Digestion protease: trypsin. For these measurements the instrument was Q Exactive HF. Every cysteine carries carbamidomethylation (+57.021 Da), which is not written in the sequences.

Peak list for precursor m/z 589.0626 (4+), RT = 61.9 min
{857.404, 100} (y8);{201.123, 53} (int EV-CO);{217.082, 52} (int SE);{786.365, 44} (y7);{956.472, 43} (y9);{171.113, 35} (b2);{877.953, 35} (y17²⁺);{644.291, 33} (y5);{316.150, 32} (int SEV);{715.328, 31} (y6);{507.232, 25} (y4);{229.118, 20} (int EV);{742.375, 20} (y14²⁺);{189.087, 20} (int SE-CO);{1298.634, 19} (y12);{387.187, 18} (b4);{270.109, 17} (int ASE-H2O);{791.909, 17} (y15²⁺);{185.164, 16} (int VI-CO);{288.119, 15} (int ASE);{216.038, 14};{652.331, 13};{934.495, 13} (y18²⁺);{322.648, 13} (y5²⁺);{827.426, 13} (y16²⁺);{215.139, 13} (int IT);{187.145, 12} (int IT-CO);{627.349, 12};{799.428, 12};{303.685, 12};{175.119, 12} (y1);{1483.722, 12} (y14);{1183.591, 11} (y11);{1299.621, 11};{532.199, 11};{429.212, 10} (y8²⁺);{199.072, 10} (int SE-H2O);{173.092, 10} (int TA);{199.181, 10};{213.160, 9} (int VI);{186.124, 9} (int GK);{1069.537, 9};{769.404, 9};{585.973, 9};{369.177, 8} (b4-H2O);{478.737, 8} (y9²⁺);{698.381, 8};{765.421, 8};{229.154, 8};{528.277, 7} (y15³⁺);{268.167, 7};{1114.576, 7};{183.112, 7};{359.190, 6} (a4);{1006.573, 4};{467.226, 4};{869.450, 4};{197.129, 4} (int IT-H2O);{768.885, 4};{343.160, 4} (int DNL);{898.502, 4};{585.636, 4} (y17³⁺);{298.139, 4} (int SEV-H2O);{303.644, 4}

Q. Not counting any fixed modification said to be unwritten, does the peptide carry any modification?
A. No, none.

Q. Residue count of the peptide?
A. It contains 23 residues.

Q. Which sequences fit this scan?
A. VASEVITAVGKDNLVAAAHCATR
Match probability: 0.99

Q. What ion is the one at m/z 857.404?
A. m/z 857.404, ion y8, the last 8 residues (AAAHCATR), charge 1+.

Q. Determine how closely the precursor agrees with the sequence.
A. Using the theoretical m/z of 589.0628, one obtains an error of -0.3 ppm.

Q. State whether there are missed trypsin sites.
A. The peptide has 1, after K11.

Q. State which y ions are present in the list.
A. y1, y4, y5, y6, y7, y8, y9, y11, y12, y14, y15, y16, y17 and y18.